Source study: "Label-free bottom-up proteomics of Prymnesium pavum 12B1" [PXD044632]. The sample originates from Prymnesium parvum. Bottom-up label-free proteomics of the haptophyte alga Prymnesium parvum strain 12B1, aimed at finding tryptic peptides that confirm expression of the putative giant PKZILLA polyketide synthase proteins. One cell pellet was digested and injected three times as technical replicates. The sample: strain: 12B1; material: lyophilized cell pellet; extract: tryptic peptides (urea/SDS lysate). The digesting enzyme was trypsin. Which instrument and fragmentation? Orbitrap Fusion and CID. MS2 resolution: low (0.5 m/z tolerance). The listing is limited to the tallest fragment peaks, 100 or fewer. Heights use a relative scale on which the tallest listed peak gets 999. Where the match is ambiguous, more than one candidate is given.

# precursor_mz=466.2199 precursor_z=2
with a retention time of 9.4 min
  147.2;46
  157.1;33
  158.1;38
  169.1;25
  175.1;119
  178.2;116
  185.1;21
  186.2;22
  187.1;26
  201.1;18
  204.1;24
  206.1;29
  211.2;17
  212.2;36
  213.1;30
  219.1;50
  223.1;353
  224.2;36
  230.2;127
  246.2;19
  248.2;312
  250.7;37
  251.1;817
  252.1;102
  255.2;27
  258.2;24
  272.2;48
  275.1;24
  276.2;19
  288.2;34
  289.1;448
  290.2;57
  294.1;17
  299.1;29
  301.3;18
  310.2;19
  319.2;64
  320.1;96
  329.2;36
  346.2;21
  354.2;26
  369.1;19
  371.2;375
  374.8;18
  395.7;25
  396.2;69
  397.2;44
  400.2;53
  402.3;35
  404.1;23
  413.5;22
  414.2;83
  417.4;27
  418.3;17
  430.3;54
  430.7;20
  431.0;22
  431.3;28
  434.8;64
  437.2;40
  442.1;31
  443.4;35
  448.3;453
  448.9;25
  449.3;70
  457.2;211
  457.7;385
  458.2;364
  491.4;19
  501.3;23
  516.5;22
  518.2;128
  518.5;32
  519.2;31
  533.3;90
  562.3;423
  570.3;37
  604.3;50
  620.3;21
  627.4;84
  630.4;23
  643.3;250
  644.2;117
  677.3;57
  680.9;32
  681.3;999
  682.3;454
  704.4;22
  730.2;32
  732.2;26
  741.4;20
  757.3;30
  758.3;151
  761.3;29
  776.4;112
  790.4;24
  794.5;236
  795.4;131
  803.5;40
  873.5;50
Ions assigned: 681.3 y6, 251.1 b2, 682.3 y6 13C, 289.1 y3, 457.7 precursor-H2O 2+, 223.1 a2, 643.3 b5, 794.5 y7, 795.4 y7 13C, 518.2 y5, 175.1 y1, 644.2 b5 13C, 776.4 y7-H2O, 414.2 b3, 396.2 b3-H2O, 158.1 y1-NH3, 157.1 y1-H2O, 757.3 b7
Candidate: HLYNDGGR (firm, 99%)
Mods: none | Chemical formula: C39H58N14O13 | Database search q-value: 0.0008 | Measured neutral mass: 930.425 Da | Stretches of unproven order: N4-D5